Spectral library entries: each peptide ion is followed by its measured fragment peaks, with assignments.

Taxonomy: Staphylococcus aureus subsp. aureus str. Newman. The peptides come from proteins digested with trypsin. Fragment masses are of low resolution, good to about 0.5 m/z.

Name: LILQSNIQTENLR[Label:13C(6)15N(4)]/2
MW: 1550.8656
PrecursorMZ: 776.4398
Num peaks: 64
242.22 4
298.18 3
340.37 6 b3
411.37 4
412.39 16 y3
425.38 4
426.42 4
468.32 9 b4
523.48 4 y4-H2O
527.51 3 a5
537.45 4 b5-H2O
539.33 5
541.42 17 y4
555.46 7 b5
556.44 5
589.45 7
597.90 20 y10-H2O²⁺
606.80 17 y10²⁺
642.48 50 y5
646.07 10
652.47 8 b6-NH3
653.85 7
654.66 59 y11-H2O²⁺
663.43 100 y11²⁺
669.40 12 b6
703.93 8
750.15 24
752.55 60 y6-H2O
753.61 30 y6-H2O M+1
754.67 11
758.78 35
759.52 11
764.56 11 b7-H2O
767.31 26
819.28 4
865.67 5 y7-H2O
882.65 4 a8
883.64 29 y7
893.63 6 b8-NH3
910.75 8 b8
925.73 8
926.72 3
980.72 3 y8-NH3
981.86 15
993.71 5 b9-H2O
997.69 31 y8
1011.70 5 b9
1017.56 16
1018.28 8
1033.81 5
1066.74 6 y9-H2O
1067.66 6 y9-NH3
1083.65 9
1084.70 90 y9
1085.53 4 y9 M+1
1122.71 3 b10-H2O
1140.75 9 b10
1177.88 3
1194.77 5 y10-H2O
1195.78 5 y10-NH3
1212.71 26 y10
1254.93 3 b11
1325.88 16 y11
1367.81 7 b12
Assignment confidence: 99%

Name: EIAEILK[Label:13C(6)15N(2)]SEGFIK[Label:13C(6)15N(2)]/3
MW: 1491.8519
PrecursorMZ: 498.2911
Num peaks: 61
175.10 4
185.04 1
187.09 2
191.07 2
197.04 5
199.18 2
201.11 7
215.08 1
235.11 1
242.27 1
243.05 3 b2
254.14 3
267.58 2
268.29 4 y2
288.01 3
296.17 7 b3-H2O
300.19 4
322.18 20
333.31 4
348.23 6
366.59 5
367.22 37
368.22 7
395.09 32
396.13 8
412.60 13 y7²⁺
417.48 10
425.20 21 b4-H2O
453.24 44
469.23 39 y8²⁺
472.37 12 y4
480.13 17
486.21 42
488.89 30
524.37 22
525.72 100 y9²⁺
538.25 13 b5-H2O
567.99 29
569.86 4
582.28 82
583.27 32
590.23 28 y10²⁺
625.82 47 y11²⁺
637.23 3
651.48 9 b6-H2O
655.39 12
656.46 5
688.37 9 y6
695.46 22
696.50 11
708.45 5
737.36 1
780.65 2
786.22 2
787.51 2 b7-H2O
802.42 4
803.38 2
808.58 2
809.51 1
874.65 1
1055.62 1
Assignment confidence: 99%

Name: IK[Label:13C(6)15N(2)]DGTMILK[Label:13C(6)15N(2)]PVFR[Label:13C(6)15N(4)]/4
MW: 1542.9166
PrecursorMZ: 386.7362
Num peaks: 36
137.07 8
199.23 1
205.19 1
239.21 1
248.24 2
250.20 6 b2
253.16 5
264.71 6 y4²⁺
280.75 12
289.60 11
297.49 13
313.62 11
318.76 10 b6-H2O²⁺
341.28 17 y8³⁺
370.22 5
371.25 9
374.98 12 y9³⁺ or b7-H2O²⁺
375.78 10
377.70 12
426.41 8
431.50 2
432.46 4
445.83 100 y7²⁺
471.66 12
477.68 61 y12³⁺
505.36 3 b5-H2O
511.42 36 y8²⁺
523.27 8 b5
527.44 2
528.37 30 y4
529.39 4 y4 M+1
541.35 1
636.32 4 b6-H2O
654.40 9 b6
655.45 2 b6 M+1
664.56 1
Assignment confidence: 99%

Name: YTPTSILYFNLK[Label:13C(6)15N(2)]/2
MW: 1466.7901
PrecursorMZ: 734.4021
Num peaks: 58
237.12 1
265.09 2 b2
314.15 1
382.39 1
467.31 1
498.44 2
512.38 2
514.38 1
529.41 5 y4
538.31 1
571.79 1
584.47 2
593.49 7 y10-H2O²⁺
598.59 2
602.39 100 y10²⁺
643.59 2
645.44 4 b6-H2O
649.17 2
653.02 3 y11²⁺
663.31 5 b6
692.50 12 y5
714.44 4
715.69 2
716.56 12
722.27 4
725.28 26 precursor-H2O²⁺
758.48 3 b7-H2O
776.46 3 b7
783.20 2
804.62 2
805.56 12 y6
813.57 3
814.56 2
824.71 2
864.82 4
870.61 1
880.55 2
886.96 1
912.59 2
918.72 5 y7
921.51 2 b8-H2O
923.57 1
939.60 2 b8
979.01 1
983.74 3
984.65 1
987.77 1
994.36 1
1005.72 7 y8
1068.69 1
1086.57 1
1106.69 2
1111.80 4
1112.79 1
1116.79 1
1202.79 2
1203.81 18 y10
1267.81 1
Assignment confidence: 99%